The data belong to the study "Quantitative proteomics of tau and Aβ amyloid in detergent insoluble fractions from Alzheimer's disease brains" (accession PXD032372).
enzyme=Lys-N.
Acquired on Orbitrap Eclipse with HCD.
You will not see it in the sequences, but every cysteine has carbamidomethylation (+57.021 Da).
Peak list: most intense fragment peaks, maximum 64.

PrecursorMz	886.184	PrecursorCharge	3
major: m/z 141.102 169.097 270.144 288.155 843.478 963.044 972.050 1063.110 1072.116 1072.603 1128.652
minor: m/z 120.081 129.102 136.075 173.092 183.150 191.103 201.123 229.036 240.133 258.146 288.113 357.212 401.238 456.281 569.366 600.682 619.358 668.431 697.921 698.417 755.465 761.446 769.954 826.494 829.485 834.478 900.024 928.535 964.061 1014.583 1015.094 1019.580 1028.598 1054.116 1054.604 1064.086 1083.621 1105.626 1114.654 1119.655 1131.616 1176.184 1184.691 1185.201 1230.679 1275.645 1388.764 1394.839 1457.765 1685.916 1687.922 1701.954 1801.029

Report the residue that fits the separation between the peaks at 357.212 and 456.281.
The spacing of 99.069 matches valine (V), whose residue mass is 99.068.

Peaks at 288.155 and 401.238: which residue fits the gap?
With a residue mass of 113.084, leucine or isoleucine (L/I) matches the gap of 113.083.

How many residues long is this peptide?
The peptide is 26 residues long.

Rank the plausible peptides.
KEVVIVSATRTPIGSFLGSLSLLPAT
Estimated confidence: 0.99
Other candidates: none found

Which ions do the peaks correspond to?
120.081 = imm(F), 141.102 = internal PA-CO, 169.097 = internal PA, 173.092 = y2-H2O, 191.103 = y2, 201.123 = internal SL, 240.133 = b2-H2O, 258.146 = b2, 270.144 = y3-H2O, 288.155 = y3, 357.212 = b3, 401.238 = y4, 456.281 = b4, 569.366 = b5, 668.431 = b6, 697.921 = b13++, 698.417 = b13++ 13C, 755.465 = b7, 761.446 = b15-NH3++, 769.954 = b15++, 826.494 = b8, 834.478 = b16-H2O++, 843.478 = b16++, 900.024 = b17++, 928.535 = b18++, 963.044 = b19-H2O++, 972.050 = b19++, 1019.580 = b20-H2O++, 1028.598 = b20++, 1063.110 = b21-H2O++, 1072.116 = b21++, 1119.655 = b22-H2O++, 1128.652 = b22++, 1176.184 = b23-H2O++, 1184.691 = b11, 1185.201 = b23++, 1394.839 = b13